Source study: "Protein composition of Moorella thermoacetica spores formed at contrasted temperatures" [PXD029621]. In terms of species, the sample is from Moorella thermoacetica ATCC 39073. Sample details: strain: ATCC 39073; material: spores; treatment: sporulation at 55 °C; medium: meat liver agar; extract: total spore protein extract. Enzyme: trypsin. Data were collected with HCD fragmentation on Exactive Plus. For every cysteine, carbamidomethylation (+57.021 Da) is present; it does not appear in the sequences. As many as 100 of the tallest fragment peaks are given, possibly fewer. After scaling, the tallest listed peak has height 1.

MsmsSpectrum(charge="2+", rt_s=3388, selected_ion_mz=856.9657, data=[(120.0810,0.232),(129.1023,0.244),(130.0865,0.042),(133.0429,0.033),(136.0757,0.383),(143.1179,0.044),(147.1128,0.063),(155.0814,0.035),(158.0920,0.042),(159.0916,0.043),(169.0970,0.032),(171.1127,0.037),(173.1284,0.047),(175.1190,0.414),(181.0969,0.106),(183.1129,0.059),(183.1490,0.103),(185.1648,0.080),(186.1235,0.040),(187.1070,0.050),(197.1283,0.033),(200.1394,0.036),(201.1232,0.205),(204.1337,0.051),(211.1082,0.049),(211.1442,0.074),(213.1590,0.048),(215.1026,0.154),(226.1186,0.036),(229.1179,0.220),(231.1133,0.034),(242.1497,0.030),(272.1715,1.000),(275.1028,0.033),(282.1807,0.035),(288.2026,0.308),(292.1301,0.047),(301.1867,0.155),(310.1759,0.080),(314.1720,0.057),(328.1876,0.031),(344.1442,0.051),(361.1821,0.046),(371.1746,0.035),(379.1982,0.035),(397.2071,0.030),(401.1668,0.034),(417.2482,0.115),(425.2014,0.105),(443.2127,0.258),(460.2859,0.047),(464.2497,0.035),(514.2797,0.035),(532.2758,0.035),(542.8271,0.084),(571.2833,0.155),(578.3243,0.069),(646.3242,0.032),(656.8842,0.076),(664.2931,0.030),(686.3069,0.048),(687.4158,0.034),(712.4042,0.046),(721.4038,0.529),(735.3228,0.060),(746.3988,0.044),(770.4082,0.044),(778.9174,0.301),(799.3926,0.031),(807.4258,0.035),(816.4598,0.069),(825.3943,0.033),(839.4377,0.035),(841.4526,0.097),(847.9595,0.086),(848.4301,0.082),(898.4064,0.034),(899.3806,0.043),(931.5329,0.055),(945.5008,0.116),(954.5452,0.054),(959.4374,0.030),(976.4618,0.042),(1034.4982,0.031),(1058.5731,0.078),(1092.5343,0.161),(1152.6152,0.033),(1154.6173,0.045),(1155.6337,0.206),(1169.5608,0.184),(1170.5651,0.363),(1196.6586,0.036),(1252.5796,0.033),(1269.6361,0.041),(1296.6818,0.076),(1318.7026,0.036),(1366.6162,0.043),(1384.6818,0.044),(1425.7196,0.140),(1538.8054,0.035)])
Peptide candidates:
#1 VGDEVEIIGLRDEIR	near certain, 99%
Modifications: none
Calculated mass: 1711.9105 Da
Explained intensity: 30%
Cleavages seen: 9 of 14
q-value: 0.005
Precursor neutral mass: 1711.917 Da
What each peak is:
mz,ion
129.10,a2
158.09,y1-NH3
175.12,y1
288.20,y2
344.14,int(DEV)
401.17,b4
417.25,y3
532.28,y4
542.83,y9++
656.88,y11++
712.40,y12-H2O++
721.40,y12++
770.41,y13-NH3++
778.92,y13++
807.43,y14++
841.45,y7-NH3
847.96,p-H2O++
954.55,y8-NH3
1196.66,y10-NH3
1296.68,b12
1425.72,b13
1538.81,b14
Another precursor seems to contribute: EVVDVPLCIDSPDPR, 2+, precursor 855.92. Ions: b2 229.12, y2 272.17, b3 328.19, b4 443.21, y5 571.28, y6 686.31, y7 799.39, y10 1169.56